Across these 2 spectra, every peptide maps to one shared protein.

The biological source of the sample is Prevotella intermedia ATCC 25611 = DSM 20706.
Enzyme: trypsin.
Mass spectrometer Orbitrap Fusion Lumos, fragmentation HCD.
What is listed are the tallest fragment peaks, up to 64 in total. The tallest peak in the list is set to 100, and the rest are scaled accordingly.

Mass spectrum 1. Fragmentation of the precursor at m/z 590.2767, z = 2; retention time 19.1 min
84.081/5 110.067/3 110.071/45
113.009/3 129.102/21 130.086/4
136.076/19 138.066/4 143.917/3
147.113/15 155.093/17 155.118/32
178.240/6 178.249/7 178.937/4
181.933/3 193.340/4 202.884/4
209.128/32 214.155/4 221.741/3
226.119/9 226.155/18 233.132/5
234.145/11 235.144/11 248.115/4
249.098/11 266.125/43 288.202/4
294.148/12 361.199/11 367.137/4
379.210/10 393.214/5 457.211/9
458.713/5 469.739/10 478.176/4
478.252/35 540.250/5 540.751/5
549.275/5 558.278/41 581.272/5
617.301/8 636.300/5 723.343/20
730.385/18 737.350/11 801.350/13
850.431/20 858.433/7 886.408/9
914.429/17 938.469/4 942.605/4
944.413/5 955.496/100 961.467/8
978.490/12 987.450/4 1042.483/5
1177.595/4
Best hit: HQITGADYM(+15.99)K
Estimated probability: 99%
Peak annotations:
  110.071 immonium H
  266.125 b2
  558.278 p-CH4SO²⁺
  129.102 y1-H2O
  850.431 y8-CH4SO
  723.343 b7
  136.076 immonium Y
  914.429 y8
  147.113 y1
  801.350 y7
  978.490 y9-CH4SO
  294.148 y2
  737.350 y7-CH4SO
  361.199 b3-H2O
  249.098 b2-NH3
  379.210 b3
  886.408 b8
  457.211 y3
  84.081 immonium K-NH3
  1042.483 y9
  581.272 p-H2O²⁺
  393.214 y3-CH4SO
  636.300 y6-CH4SO
  130.086 y1-NH3
  248.115 b2-H2O

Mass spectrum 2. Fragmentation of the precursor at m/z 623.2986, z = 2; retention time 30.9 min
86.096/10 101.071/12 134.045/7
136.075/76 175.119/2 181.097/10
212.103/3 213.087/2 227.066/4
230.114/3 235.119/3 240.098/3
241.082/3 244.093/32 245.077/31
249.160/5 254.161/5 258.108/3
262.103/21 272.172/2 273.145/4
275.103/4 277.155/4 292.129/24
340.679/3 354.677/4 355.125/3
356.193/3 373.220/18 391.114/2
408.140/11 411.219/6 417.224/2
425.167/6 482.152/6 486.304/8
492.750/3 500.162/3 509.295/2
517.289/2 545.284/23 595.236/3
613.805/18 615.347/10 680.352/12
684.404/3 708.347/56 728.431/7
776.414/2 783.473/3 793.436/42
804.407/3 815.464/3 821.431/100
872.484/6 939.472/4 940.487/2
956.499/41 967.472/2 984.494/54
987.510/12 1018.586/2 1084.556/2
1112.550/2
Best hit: RPYQYLYQD
Estimated probability: 99%
Peak annotations:
  821.431 b6
  136.075 immonium Y
  708.347 b5
  984.494 b7
  793.436 a6
  956.499 a7
  244.093 y2-H2O
  245.077 y2-NH3
  292.129 int(YQ)
  545.284 b4
  262.103 y2
  101.071 immonium Q
  680.352 a5
  408.140 y3-NH3
  86.096 immonium L/I
  134.045 y1
  411.219 b6²⁺
  425.167 y3
  249.160 int(YL-CO)
  254.161 b2
  354.677 b5²⁺
  277.155 int(YL)
  273.145 b4²⁺
  804.407 b6-NH3
  492.750 b7²⁺
  517.289 a4
  1084.556 a8
  417.224 b3
  967.472 b7-NH3
  1112.550 b8

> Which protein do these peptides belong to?
Elongation factor P (efp, A0A2A6EID5).

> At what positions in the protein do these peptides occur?
RPYQYLYQD (68-76), HQITGADYMK (96-105).

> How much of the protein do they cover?
A total of 19 of 188 residues (10%).